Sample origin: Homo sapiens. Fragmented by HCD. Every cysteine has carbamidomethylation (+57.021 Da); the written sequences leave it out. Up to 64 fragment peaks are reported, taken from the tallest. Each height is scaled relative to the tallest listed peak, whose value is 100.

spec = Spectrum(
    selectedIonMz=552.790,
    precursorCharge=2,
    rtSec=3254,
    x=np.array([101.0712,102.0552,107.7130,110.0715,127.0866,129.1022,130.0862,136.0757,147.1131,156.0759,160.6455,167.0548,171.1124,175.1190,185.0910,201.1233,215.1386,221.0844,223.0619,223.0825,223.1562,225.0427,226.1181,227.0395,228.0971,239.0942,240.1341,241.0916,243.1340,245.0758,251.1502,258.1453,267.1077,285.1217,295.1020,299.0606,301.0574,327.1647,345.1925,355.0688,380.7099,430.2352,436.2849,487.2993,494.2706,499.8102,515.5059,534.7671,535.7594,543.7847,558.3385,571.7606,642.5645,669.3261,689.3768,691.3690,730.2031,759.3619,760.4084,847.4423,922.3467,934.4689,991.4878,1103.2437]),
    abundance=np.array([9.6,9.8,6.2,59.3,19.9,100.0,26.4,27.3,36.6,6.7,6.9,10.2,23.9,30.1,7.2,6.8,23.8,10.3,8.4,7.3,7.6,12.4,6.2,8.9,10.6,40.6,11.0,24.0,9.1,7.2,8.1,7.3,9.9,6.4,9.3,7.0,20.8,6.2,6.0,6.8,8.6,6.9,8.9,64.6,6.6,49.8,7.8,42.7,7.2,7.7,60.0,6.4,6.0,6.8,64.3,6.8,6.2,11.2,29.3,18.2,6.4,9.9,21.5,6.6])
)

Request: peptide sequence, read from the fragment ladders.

Given a precursor m/z of 552.790 and a charge of 2+, the neutral mass equals 1103.565 Da.

y series (read from the C-terminus; start 19.018, water plus a proton):
y1 147.1131: +128.0953 = K
y? 487.2993: +340.1862 = unidentified residues
y? 558.3385: +71.0392 = A
y? 689.3768: +131.0383 = M
y? 760.4084: +71.0316 = A
y? 847.4423: +87.0339 = S
y? 934.4689: +87.0266 = S
y? 991.4878: +57.0189 = G
Last y -> MH+ (whole peptide): 113.08 = L/I

b series, read from the N-terminus, beginning at a proton (1.007):
b2 171.1124: +170.1051 = a gap that could be A + V, or G + L/I
b3 258.1453: +87.0329 = S

Sequence with mass gaps: LGSSAMA<gap 340.1862>K. Read L as L or I.

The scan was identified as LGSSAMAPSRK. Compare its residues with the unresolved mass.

Gap 340.1862 -> PSR (340.186)
Whole peptide: calculated 1103.576 Da, measured 1103.565.

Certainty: fairly high
Peaks accounted for: 147.1131 is y1, 487.2993 is y4, 558.3385 is y5, 689.3768 is y6, 345.1925 is y6^2+, 760.4084 is y7, 380.7099 is y7^2+, 847.4423 is y8, 934.4689 is y9, 991.4878 is y10, 171.1124 is b2, 258.1453 is b3, 129.1022 is y1-H2O, 130.0862 is y1-NH3, 240.1341 is b3-H2O, 327.1647 is b4-H2O, 543.7847 is parent-H2O^2+